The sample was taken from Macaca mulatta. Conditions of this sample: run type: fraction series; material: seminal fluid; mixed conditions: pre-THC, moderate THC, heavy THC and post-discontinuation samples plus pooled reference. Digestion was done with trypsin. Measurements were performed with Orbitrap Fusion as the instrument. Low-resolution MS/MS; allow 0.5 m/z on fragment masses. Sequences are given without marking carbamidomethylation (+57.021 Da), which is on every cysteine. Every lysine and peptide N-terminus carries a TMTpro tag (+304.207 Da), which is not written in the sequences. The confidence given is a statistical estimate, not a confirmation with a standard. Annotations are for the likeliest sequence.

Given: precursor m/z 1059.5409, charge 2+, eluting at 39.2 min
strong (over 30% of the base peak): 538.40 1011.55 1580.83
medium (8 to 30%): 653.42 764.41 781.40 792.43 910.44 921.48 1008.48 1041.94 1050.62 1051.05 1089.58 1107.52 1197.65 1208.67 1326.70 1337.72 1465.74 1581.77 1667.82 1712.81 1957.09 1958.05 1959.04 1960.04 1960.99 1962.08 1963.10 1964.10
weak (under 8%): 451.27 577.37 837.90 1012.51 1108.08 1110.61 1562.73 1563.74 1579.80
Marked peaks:
y1: 451.27
y2: 538.40
b3: 577.37
y3: 653.42
a5 or y4-NH3: 764.41
y4: 781.40
b5: 792.43
y5: 910.44
b6: 921.48
b7: 1008.48
y6: 1011.55
y6 M+1: 1012.51
parent-H2O^2+: 1050.62
b8-H2O: 1089.58
b8: 1107.52
y7: 1110.61
y8: 1197.65
b9: 1208.67
y9: 1326.70
b10: 1337.72
b11: 1465.74
b12-H2O: 1562.73
b12: 1580.83
b12 M+1: 1581.77
b13: 1667.82
y13: 1712.81
Call: TGNSQESVTEQDSK
Conf.: near certain, 99%
Mods: only the fixed ones | Calculated mass: 2117.0734 Da | Bonds covered: 11 of 13 | Observed mass: 2117.067 Da | Order taken from the database: G2-N3, S4-Q5